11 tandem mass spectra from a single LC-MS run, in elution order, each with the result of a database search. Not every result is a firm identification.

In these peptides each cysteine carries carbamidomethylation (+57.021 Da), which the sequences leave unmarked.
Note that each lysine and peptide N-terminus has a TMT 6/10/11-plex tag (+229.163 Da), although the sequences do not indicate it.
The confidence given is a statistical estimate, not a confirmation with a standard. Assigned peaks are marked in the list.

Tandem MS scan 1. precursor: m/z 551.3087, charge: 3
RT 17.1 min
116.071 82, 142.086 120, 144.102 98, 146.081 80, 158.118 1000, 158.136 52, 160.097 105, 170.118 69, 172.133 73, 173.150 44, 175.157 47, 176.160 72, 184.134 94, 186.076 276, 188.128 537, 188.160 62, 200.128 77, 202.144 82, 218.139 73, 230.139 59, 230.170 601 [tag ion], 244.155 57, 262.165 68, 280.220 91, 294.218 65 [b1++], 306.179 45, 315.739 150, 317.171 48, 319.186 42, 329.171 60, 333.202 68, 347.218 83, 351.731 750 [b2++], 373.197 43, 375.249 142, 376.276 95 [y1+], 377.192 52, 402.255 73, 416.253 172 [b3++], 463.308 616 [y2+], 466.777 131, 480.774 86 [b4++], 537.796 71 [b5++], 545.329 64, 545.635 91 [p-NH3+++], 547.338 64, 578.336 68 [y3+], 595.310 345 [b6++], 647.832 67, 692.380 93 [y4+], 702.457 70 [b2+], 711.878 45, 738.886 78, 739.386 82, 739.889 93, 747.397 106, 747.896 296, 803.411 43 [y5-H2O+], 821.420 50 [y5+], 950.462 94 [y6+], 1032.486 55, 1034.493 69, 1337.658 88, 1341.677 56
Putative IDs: {"KDEENDSK": "almost certain, 99%"}
Modified residues: only the fixed ones; Intensity explained: 38%; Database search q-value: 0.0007

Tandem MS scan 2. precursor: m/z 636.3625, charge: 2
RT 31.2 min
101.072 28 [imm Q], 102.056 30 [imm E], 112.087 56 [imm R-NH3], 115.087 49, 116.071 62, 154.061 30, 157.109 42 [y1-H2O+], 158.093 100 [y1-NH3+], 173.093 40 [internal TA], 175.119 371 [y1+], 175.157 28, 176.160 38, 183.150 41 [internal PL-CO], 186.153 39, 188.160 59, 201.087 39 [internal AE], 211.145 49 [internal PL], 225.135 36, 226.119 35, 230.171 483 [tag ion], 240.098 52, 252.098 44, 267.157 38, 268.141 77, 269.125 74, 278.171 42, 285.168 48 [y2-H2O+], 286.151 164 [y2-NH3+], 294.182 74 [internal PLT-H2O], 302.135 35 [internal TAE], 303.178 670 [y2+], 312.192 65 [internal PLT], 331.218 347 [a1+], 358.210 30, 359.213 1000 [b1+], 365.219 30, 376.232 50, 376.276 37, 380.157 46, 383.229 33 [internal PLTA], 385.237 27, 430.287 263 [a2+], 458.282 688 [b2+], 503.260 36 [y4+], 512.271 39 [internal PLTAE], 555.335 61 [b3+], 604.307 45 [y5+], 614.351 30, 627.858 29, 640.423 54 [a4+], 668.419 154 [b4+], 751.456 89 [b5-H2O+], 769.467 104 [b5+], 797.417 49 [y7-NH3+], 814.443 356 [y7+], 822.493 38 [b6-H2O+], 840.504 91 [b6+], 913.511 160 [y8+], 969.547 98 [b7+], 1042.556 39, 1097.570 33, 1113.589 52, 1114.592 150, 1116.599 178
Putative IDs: {"EVPLTAEQR": "almost certain, 99%"}
Modified residues: only the fixed ones; Intensity explained: 81%; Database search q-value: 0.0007

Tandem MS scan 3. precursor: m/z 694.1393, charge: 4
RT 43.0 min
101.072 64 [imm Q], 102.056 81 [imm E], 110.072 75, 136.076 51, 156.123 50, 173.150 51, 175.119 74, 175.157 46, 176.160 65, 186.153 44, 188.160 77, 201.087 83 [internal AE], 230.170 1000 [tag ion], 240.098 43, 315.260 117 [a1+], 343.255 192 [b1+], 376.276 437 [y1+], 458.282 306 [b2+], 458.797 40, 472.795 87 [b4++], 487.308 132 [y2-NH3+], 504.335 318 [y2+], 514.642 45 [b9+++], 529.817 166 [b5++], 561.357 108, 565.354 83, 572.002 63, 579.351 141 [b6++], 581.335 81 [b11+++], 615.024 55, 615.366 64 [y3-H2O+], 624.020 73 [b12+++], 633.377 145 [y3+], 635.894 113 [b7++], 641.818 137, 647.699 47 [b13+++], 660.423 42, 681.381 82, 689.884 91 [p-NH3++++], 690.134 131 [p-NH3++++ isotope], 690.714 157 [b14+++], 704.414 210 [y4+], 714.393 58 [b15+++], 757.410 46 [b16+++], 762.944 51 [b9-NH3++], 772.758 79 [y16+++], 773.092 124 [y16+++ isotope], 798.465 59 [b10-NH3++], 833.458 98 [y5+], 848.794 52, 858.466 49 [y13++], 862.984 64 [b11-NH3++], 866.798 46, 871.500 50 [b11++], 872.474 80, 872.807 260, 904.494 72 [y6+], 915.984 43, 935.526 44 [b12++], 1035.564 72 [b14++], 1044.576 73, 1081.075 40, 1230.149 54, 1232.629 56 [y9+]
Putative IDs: {"LDKENVLDRAEQAEAEQK": "almost certain, 99%"}
Modified residues: only the fixed ones; Intensity explained: 74%; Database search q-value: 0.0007

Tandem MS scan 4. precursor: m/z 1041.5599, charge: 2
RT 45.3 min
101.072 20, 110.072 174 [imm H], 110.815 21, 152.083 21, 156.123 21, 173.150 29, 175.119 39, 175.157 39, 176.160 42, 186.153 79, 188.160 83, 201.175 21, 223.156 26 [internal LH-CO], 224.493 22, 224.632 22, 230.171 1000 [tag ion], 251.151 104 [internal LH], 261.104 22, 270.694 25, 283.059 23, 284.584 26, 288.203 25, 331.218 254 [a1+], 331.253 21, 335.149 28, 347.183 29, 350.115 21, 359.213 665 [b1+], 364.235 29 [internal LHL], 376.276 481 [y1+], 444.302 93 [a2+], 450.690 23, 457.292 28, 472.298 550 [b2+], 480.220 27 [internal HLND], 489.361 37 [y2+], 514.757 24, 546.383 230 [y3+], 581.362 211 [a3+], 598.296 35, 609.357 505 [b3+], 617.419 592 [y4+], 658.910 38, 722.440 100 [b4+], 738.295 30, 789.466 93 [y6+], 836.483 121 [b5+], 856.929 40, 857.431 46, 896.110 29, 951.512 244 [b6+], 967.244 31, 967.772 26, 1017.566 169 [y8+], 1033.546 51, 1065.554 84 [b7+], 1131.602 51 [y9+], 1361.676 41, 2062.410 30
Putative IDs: {"ELHLNDNPMGDAGLK": "almost certain, 99%"}
Modified residues: only the fixed ones; Intensity explained: 84%; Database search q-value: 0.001

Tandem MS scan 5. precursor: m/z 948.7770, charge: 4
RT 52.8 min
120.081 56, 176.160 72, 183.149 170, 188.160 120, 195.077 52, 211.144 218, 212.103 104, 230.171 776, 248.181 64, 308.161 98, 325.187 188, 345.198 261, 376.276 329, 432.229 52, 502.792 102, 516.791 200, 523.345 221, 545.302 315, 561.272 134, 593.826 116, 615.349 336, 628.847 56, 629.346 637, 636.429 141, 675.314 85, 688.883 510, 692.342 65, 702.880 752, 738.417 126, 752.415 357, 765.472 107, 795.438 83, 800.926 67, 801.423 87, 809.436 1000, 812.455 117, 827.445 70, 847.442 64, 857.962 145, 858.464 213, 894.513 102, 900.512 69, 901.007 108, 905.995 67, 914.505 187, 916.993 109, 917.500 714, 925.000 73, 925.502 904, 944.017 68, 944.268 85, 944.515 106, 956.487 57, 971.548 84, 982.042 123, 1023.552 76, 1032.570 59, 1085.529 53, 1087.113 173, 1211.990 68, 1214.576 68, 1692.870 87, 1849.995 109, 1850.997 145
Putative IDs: no confident match

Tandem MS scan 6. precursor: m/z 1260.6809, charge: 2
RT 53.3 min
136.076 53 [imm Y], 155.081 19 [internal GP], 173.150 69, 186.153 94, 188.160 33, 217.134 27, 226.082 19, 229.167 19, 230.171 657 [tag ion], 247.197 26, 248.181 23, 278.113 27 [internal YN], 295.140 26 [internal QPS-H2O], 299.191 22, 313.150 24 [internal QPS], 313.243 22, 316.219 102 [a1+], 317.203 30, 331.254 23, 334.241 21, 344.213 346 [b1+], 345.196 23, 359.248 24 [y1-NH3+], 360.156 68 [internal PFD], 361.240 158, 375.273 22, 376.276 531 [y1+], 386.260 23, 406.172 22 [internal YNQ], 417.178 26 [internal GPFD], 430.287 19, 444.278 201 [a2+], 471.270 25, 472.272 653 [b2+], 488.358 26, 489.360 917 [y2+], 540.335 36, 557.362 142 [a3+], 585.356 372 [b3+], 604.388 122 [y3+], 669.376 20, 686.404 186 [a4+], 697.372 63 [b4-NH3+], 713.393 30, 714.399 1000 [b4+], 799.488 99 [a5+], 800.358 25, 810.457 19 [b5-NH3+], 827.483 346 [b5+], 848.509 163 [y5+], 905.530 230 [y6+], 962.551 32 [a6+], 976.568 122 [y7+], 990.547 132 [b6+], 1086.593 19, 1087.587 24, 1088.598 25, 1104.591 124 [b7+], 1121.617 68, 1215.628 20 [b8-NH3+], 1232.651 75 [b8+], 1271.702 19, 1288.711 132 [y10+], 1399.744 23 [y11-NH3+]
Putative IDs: {"NQLEIYNQPSQAGPFDIK": "almost certain, 99%"}
Modified residues: only the fixed ones; Intensity explained: 88%; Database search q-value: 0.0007

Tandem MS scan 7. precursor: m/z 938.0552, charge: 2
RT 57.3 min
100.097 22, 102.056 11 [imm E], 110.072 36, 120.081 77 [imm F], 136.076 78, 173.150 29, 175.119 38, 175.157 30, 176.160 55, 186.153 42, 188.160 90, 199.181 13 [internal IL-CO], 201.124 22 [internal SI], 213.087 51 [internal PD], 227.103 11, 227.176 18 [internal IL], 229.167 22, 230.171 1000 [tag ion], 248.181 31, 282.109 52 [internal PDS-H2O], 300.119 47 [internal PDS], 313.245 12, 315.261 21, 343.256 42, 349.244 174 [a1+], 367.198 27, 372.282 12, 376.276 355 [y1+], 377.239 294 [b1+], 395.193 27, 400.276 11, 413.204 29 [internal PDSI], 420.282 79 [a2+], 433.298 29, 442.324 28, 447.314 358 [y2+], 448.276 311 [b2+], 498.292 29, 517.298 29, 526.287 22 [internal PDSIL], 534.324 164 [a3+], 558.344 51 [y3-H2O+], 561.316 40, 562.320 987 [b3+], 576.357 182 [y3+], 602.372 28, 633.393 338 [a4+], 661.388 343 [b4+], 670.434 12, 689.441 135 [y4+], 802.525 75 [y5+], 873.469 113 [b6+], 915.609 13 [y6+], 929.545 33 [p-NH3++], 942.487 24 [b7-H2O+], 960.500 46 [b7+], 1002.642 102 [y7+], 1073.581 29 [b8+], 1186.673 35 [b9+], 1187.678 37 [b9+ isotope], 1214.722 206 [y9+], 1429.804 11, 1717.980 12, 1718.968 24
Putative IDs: {"FANVPDSILLEAK": "almost certain, 99%"}
Modified residues: only the fixed ones; Intensity explained: 87%; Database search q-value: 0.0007

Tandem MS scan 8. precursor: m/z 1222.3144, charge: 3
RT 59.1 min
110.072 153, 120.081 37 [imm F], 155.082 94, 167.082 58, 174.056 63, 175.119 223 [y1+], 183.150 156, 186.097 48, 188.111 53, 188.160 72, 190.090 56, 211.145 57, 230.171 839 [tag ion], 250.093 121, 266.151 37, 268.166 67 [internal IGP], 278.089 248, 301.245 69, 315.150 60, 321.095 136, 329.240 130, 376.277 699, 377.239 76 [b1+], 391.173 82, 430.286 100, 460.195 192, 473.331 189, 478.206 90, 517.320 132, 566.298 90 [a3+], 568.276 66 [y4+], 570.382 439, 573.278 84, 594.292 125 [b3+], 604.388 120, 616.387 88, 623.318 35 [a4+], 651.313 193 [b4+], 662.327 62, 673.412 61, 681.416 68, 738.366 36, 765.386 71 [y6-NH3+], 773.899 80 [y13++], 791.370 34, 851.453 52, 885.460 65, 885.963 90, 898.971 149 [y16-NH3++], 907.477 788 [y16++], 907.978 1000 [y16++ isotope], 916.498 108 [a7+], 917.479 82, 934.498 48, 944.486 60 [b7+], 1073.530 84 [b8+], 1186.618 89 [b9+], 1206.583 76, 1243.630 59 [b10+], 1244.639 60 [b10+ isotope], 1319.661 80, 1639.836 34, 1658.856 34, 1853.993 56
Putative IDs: {"FGCGPPVEIGPILAVDPLGPPTSPERLTYTER": "highly likely, 90%"}
Modified residues: only the fixed ones; Intensity explained: 48%; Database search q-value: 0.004

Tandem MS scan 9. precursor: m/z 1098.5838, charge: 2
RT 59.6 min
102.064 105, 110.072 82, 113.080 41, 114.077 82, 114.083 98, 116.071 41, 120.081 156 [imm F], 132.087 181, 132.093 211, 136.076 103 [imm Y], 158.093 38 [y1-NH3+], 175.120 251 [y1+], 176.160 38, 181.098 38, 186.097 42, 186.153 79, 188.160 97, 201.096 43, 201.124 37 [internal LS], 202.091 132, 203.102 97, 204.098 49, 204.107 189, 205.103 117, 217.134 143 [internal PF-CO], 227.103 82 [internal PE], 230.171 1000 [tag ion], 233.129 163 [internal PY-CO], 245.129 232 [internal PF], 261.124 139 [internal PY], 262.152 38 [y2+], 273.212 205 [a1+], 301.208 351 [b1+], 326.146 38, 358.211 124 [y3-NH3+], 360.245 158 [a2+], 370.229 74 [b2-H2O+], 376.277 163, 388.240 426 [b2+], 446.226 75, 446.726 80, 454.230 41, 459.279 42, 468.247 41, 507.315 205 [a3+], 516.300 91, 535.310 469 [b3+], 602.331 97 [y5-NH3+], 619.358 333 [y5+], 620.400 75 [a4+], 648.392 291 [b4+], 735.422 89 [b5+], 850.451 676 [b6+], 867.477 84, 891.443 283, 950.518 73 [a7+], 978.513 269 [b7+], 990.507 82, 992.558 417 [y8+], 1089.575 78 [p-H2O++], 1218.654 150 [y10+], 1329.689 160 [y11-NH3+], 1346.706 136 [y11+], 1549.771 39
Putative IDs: {"ASFLSDQPEPYLPFLSR": "almost certain, 99%"}
Modified residues: only the fixed ones; Intensity explained: 72%; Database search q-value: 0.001

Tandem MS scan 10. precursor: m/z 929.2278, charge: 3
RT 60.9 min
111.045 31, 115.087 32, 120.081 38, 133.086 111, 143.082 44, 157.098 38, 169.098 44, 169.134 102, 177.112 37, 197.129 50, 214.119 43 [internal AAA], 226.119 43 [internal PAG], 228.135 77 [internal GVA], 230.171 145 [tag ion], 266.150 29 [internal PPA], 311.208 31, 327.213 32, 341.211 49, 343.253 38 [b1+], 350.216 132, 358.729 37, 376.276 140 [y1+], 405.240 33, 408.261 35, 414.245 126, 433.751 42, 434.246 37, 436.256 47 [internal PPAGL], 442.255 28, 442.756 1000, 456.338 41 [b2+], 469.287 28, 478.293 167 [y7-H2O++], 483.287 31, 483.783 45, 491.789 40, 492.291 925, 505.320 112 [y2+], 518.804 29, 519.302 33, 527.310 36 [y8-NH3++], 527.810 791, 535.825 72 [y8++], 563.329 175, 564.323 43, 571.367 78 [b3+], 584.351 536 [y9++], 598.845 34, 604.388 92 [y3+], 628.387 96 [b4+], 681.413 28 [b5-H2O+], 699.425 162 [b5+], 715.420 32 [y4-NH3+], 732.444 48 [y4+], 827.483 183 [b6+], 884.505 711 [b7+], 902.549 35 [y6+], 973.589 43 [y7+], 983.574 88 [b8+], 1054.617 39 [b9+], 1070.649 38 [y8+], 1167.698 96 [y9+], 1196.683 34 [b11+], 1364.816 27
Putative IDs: {"LLDGAQGVAAALLPVPPAGLQVEK": "almost certain, 99%"}
Modified residues: only the fixed ones; Intensity explained: 44%; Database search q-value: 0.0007

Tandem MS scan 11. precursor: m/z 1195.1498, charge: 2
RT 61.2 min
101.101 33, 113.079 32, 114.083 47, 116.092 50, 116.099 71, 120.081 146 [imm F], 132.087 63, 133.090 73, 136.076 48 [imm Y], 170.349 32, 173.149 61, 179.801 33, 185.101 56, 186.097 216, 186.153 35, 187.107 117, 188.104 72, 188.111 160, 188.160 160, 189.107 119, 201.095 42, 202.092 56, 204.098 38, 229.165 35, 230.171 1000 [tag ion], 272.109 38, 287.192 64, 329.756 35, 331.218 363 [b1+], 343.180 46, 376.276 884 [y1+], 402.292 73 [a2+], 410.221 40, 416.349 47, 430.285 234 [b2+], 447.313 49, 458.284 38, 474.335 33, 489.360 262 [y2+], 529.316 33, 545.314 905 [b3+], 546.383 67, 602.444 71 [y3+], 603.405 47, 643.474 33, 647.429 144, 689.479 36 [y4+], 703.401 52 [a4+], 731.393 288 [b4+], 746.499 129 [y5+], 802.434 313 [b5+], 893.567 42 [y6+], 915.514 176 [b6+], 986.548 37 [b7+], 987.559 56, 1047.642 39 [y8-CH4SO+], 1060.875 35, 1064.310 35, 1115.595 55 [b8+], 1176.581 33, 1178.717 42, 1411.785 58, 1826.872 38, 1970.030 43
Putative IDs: {"TVDWALAEYM[+15.9949]AFGSLLK": "almost certain, 99%"}
Modified residues: oxidation on M10; Intensity explained: 66%; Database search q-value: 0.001

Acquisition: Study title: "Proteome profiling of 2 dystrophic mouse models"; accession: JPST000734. The biological material was derived from Mus musculus. The sample: strain: C57BL/6 background; material: tibialis anterior muscle; health: mixed: healthy and Duchenne muscular dystrophy models; time: 16 weeks of age; multiplexed genotypes: wild type, mdx, mdx52 (3 mice each); fraction: IEF fraction 41. The protease used was trypsin. MS/MS on Q Exactive, fragmentation by HCD.